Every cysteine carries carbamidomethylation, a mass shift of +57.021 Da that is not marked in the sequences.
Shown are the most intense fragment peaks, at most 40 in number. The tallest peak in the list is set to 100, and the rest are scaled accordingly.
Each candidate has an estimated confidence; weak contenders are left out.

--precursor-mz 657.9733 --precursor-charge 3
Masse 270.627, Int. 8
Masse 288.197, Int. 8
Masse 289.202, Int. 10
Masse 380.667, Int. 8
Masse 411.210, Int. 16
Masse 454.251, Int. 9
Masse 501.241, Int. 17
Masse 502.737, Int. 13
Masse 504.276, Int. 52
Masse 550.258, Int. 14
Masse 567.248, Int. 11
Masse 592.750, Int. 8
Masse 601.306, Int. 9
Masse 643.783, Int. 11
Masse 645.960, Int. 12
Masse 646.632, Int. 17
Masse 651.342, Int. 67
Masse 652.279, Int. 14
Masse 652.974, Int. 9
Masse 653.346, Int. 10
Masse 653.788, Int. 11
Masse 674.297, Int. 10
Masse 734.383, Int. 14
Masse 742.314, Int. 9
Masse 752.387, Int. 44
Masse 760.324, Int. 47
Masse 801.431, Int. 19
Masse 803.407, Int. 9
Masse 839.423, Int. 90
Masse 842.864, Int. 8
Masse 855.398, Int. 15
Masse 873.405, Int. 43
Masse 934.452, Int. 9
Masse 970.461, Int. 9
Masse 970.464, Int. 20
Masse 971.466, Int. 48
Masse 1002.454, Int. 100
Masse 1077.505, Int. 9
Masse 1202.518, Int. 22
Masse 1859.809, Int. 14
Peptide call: LHSYGDSLEMSTFTDLR
ID confidence: firm, 99%
Precursor error: -3.2 ppm | Share of listed intensity explained: 71% | Backbone bonds with an ion: 9 of 16 | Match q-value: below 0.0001 | Protein's organism: Saccharomyces cerevisiae | Order taken from the database: L1-Y4, G5-S7, T14-D15, L16-R17
Interpreted peaks:
- 1002.454: b9
- 839.423: y7
- 651.342: y5
- 504.276: y4
- 760.324: b7
- 752.387: y6
- 873.405: b8
- 1202.518: b11-H2O
- 970.464: y8
- 501.241: b4
- 411.210: y7-H2O²⁺
- 855.398: b8-H2O
- 550.258: y9²⁺
- 734.383: y6-H2O
- 652.279: b12-H2O²⁺
- 567.248: b10²⁺
- 742.314: b7-H2O
- 842.864: b15²⁺
- 380.667: b7²⁺
- 270.627: b5-H2O²⁺

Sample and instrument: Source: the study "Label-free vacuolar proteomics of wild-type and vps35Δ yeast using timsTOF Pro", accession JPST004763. Species sampled: Saccharomyces cerevisiae. Experimental condition: strain: BY4741; material: isolated vacuoles; genotype: vps35 deletion; time: stationary phase. Digestion of the proteins employed trypsin. The spectra were recorded on timsTOF Pro.